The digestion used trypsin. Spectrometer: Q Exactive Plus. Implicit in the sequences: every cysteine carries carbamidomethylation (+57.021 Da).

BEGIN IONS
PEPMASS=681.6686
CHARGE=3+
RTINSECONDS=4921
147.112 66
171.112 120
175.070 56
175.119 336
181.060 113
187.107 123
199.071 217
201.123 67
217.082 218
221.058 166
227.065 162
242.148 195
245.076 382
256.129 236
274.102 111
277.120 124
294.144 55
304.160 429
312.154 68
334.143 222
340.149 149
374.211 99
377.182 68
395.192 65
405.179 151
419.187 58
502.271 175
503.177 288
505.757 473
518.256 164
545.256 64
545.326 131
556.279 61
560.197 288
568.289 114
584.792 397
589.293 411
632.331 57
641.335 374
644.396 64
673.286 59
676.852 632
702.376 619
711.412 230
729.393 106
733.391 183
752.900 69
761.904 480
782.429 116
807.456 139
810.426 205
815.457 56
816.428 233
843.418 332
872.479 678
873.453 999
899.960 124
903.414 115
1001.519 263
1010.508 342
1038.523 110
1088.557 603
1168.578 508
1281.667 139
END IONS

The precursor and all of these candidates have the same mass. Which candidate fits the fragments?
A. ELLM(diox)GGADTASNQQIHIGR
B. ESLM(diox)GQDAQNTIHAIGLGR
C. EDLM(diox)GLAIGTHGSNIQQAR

Answer: C
Matching the b and y ions to the spectrum gives 1 for A, 2 for B and 19 for C.

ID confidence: strong, 90%
Peak annotations: [(171.11, "internal GL"), (175.12, "y1"), (217.08, "a2"), (221.06, "internal M(diox)G"), (227.07, "b2-H2O"), (242.15, "internal IQ"), (245.08, "b2"), (277.12, "internal LM(diox)"), (334.14, "internal LM(diox)G"), (340.15, "b3-H2O"), (374.21, "y3"), (405.18, "internal M(diox)GLA"), (502.27, "y4"), (503.18, "b4-H2O"), (505.76, "y9^2"), (556.28, "y10^2"), (560.20, "b5-H2O"), (584.79, "y11^2"), (632.33, "y12-H2O^2"), (641.34, "y12^2"), (673.29, "b6-H2O"), (676.85, "y13^2"), (729.39, "y6"), (733.39, "y14^2"), (752.90, "y15-H2O^2"), (761.90, "y15^2"), (816.43, "y7"), (843.42, "y16^2"), (873.45, "y8"), (899.96, "y17^2"), (1010.51, "y9"), (1168.58, "y11"), (1281.67, "y12")]